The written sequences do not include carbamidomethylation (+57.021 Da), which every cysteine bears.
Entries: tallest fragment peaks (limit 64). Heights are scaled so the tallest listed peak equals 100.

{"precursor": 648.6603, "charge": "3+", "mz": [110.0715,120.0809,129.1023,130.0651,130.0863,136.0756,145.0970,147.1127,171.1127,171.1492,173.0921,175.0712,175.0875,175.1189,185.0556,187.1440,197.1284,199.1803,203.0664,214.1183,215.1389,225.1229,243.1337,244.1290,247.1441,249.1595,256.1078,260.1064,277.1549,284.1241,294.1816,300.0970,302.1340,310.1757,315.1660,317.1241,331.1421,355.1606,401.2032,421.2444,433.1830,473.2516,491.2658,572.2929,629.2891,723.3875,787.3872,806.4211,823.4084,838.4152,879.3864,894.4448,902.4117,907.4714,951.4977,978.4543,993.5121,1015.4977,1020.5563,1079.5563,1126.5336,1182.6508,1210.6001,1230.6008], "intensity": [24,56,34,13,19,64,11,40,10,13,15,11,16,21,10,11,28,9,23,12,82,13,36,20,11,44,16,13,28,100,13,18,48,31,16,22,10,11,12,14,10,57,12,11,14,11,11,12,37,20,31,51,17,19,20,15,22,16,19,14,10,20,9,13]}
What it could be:
  ELITAAAMQLDNTHM(+15.99)IR - 90%
Mods: oxidation on M15
Theoretical neutral mass: 1942.9605 Da
Mass error: -0.7 ppm
Intensity explained: 22%
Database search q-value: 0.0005
Assignments:
y1 175.12
y4 572.29
y6 787.39
y7 902.41
y8 1015.50
b2 243.13
y6-64 723.39
y7-64 838.42
y8-64 951.50
y9-64 1079.56
y9-17 1126.53
y10-64 1210.60
y10-17^2 629.29
b2-18 225.12
a2 215.14
immonium H 110.07

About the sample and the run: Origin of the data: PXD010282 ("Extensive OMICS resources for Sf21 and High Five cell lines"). Species listed for the study: Spodoptera frugiperda and Trichoplusia ni. Sample conditions: strain: Sf21; material: cells; extract: tryptic peptides, high pH reversed-phase prefractionated; method: MaxQuant Andromeda peak list, HCD FTMS. Digestion was done with trypsin. These are deconvoluted peaks, so an ion of higher charge, the precursor included, can appear at its 1+ m/z.